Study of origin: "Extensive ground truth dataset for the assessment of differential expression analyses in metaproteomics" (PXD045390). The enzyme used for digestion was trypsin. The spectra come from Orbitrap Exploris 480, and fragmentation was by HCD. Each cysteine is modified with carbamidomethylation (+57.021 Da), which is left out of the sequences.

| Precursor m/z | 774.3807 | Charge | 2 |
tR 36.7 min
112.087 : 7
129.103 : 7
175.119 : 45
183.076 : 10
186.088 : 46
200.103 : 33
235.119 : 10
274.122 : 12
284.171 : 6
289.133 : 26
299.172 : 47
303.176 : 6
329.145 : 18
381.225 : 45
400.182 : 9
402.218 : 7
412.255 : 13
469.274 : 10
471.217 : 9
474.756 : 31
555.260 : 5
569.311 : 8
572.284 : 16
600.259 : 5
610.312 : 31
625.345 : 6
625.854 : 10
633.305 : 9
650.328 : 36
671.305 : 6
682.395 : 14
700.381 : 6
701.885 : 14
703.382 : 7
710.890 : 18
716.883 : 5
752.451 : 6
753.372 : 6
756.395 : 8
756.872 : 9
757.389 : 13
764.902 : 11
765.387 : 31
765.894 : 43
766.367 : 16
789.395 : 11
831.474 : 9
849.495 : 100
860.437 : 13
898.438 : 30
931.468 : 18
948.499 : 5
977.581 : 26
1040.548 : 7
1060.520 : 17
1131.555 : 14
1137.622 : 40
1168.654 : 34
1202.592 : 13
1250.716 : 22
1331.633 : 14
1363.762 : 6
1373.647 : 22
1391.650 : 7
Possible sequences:
- AQEAAEAARPYSQR 0.99
Error: -1.3 ppm | Matched intensity: 43% | Precursor neutral mass: 1546.747 Da | Order not fixed by the main ion series: A1-Q2, A8-R9, P10-S12
Fragment annotation:
112.087 : 7 immonium R-NH3
129.103 : 7 ?
175.119 : 45 y1
183.076 : 10 b2-NH3
186.088 : 46 ?
200.103 : 33 b2
235.119 : 10 ?
274.122 : 12 ?
284.171 : 6 ?
289.133 : 26 ?
299.172 : 47 ?
303.176 : 6 y2
329.145 : 18 b3
381.225 : 45 ?
400.182 : 9 b4
402.218 : 7 ?
412.255 : 13 ?
469.274 : 10 ?
471.217 : 9 b5
474.756 : 31 y8++
555.260 : 5 ?
569.311 : 8 ?
572.284 : 16 ?
600.259 : 5 b6
610.312 : 31 y11++
625.345 : 6 ?
625.854 : 10 ?
633.305 : 9 y5-NH3
650.328 : 36 y5
671.305 : 6 b7
682.395 : 14 ?
700.381 : 6 ?
701.885 : 14 ?
703.382 : 7 ?
710.890 : 18 ?
716.883 : 5 ?
752.451 : 6 ?
753.372 : 6 ?
756.395 : 8 ?
756.872 : 9 ?
757.389 : 13 ?
764.902 : 11 ?
765.387 : 31 precursor-H2O++
765.894 : 43 precursor-H2O++ iso1
766.367 : 16 ?
789.395 : 11 y6-NH3
831.474 : 9 ?
849.495 : 100 ?
860.437 : 13 y7-NH3
898.438 : 30 b9
931.468 : 18 y8-NH3
948.499 : 5 y8
977.581 : 26 ?
1040.548 : 7 ?
1060.520 : 17 y9-NH3
1131.555 : 14 y10-NH3
1137.622 : 40 ?
1168.654 : 34 ?
1202.592 : 13 y11-NH3
1250.716 : 22 ?
1331.633 : 14 y12-NH3
1363.762 : 6 ?
1373.647 : 22 b13
1391.650 : 7 ?
Probably mixed in: GQILCKPGSVKPHK/2 at m/z 774.94, with 186.088 = b2, 284.171 = y2, 299.172 = b3, 381.225 = y3, 412.255 = b4, 572.284 = b5, 700.381 = b6, 849.495 = y8, 1137.622 = y10, 1168.654 = b11